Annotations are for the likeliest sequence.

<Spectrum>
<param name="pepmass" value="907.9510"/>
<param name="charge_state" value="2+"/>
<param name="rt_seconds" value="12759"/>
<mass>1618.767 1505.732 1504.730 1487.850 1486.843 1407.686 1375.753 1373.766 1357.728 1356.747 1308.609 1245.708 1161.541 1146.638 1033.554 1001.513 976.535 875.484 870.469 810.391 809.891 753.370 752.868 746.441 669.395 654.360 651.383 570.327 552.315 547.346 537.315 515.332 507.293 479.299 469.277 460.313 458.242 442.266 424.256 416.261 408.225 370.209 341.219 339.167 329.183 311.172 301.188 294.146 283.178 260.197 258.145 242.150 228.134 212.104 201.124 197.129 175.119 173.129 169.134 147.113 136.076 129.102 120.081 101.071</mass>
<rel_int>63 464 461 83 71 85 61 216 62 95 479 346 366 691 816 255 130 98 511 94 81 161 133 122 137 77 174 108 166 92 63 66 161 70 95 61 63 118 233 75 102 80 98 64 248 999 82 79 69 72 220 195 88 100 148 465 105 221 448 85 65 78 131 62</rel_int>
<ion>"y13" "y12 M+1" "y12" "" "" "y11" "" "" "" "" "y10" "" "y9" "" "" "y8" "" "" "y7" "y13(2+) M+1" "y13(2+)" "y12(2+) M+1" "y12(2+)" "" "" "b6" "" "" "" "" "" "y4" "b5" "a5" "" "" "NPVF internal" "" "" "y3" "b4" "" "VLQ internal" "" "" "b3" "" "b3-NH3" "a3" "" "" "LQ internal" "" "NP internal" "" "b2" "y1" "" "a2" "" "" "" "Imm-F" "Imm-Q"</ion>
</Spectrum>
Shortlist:
* PVNPVFC[Carbamidomethyl]MPEEVLQR | high, 99%
Taxon: Homo sapiens

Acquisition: This one is from Homo sapiens. The sample: material: cell line; strain: A2780. Protein cleavage by trypsin. The spectra were recorded with HCD fragmentation.